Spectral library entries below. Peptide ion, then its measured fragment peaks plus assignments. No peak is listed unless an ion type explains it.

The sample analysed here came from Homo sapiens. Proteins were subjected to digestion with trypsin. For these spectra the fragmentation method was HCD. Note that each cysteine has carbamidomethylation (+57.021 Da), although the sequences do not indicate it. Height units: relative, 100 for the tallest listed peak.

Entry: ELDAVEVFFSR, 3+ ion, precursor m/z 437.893
(102.056 18) (a1); (120.081 100) (imm. F); (143.118 15) (int. AV-28); (158.093 11) (y1-17); (171.113 6) (int. AV); (175.119 34) (y1); (187.072 9) (int. DA); (201.124 13) (int. LD-28); (215.139 7) (a2); (225.125 10) (b2-18)
(229.119 14) (int. LD); (245.125 11) (y2-17); (262.152 25) (y2); (278.648 9) (y4^2); (286.140 6) (int. DAV); (300.156 8) (int. LDA); (340.151 27) (b3-18); (358.162 12) (b3); (392.194 7) (y3-17); (409.220 89) (y3)
(411.188 25) (b4-18); (415.183 9) (int. DAVE); (429.200 12) (b4); (510.258 8) (b5-18); (528.270 8) (b5); (556.289 70) (y4); (655.357 23) (y5); (784.399 12) (y6)
Match probability: 0.99

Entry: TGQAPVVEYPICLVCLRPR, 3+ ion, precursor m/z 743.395
(101.071 33) (imm. Q); (136.075 11) (imm. Y); (159.076 13) (b2); (169.133 13) (int. PV-28); (171.149 31) (int. VV-28); (186.087 5) (int. GQ); (197.128 13) (int. PV); (199.144 12) (int. VV); (200.102 5) (int. QA); (268.166 8) (int. APV)
(272.171 6) (y2); (287.135 38) (b3); (358.171 15) (b4); (425.237 6) (int. PVVE); (642.356 10) (y10^2); (723.888 18) (y11^2); (788.409 16) (y12^2); (837.943 21) (y13^2); (887.480 10) (y14^2); (936.004 100) (y15^2)
(971.524 25) (y16^2)
Match probability: 0.99

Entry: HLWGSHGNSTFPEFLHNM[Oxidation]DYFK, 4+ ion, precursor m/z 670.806
(110.072 100) (imm. H); (120.081 84) (imm. F); (129.103 33) (y1-18); (130.087 18) (y1-17); (136.076 34) (imm. Y); (147.113 44) (y1); (202.083 47) (int. NS); (223.155 53) (a2); (249.124 18) (int. TF); (251.151 95) (b2)
(294.182 34) (y2); (359.677 15) (b6^2); (445.208 35) (b8^2); (457.244 16) (y3); (485.710 16) (y7^2); (530.245 16) (b10-18^2); (654.812 37) (precursor-64^4); (666.552 33) (precursor-17^4); (725.830 15) (b13^2); (728.837 54) (y11^2)
(769.353 15) (y6-64); (799.365 45) (b14^2); (833.357 18) (y6); (970.418 31) (y7)
Match probability: 0.99